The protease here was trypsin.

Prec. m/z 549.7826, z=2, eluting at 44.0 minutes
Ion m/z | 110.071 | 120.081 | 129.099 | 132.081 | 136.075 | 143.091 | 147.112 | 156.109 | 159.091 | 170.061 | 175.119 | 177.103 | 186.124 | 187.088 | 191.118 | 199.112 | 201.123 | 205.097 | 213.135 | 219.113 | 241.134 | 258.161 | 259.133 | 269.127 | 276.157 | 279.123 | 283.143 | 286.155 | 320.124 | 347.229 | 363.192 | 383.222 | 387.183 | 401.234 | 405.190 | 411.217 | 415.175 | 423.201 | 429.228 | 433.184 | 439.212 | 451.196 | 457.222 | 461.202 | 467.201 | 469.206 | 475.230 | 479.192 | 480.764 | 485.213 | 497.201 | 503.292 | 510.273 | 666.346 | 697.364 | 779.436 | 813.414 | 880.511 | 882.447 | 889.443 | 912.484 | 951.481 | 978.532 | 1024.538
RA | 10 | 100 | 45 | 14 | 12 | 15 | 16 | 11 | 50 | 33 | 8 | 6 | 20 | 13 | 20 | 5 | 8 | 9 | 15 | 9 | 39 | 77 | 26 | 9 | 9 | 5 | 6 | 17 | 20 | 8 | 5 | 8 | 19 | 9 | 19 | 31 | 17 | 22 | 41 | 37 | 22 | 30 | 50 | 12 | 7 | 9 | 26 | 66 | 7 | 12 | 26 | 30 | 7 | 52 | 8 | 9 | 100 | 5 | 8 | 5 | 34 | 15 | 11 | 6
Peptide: WVFYGGLEK (almost certain)
Formula: C55H75N11O13
Theoretical neutral mass: 1097.5546 Da
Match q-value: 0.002
Stretches of unproven order: Y4-L7
Peak assignments:
m/z 120.08: immonium F
m/z 136.08: immonium Y
m/z 147.11: y1+
m/z 159.09: immonium W
m/z 258.16: a2+
m/z 276.16: y2+
m/z 286.16: b2+
m/z 666.35: y6+
m/z 813.41: y7+
m/z 912.48: y8+